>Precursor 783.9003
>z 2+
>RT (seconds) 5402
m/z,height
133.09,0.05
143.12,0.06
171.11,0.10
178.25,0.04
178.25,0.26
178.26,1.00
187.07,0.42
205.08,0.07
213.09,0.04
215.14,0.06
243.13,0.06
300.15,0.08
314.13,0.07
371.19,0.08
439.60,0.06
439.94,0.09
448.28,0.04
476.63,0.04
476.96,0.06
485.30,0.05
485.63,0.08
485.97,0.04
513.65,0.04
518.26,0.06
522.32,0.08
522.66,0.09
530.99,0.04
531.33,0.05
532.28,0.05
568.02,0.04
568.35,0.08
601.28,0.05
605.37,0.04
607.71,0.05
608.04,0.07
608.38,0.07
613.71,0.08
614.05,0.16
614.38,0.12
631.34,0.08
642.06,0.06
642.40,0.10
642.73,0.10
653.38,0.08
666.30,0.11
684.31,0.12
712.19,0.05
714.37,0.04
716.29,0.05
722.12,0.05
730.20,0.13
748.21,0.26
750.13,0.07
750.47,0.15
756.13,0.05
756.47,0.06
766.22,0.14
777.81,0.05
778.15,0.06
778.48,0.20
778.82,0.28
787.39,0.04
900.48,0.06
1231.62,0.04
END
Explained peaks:
205.08  y2
171.11  b2
300.15  b3
371.19  b4
518.26  b5
631.34  b6
187.07  y2-H2O
787.39  b8-H2O
900.48  b9-H2O
1231.62  b12-H2O
143.12  a2
Putative peptide: VAEAFLSSLTETIEG
P(correct): 90%
PTMs: none
Formula: C69H111N15O26
Backbone bonds with an ion: 6 of 14
From protein: Complement factor B (CFB, P00751)
Protein positions: 230-244
Species: Homo sapiens

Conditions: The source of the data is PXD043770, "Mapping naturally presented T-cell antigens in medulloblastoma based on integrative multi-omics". Derived from Homo sapiens. Recorded for this sample: material: brain tumor tissue; clinical group: medulloblastoma; extract: HLA class II immunoprecipitation (Tü39 and L243). There was no protease digestion in this experiment. The fragmentation method was HCD, and the measurements were made on Orbitrap Fusion Lumos.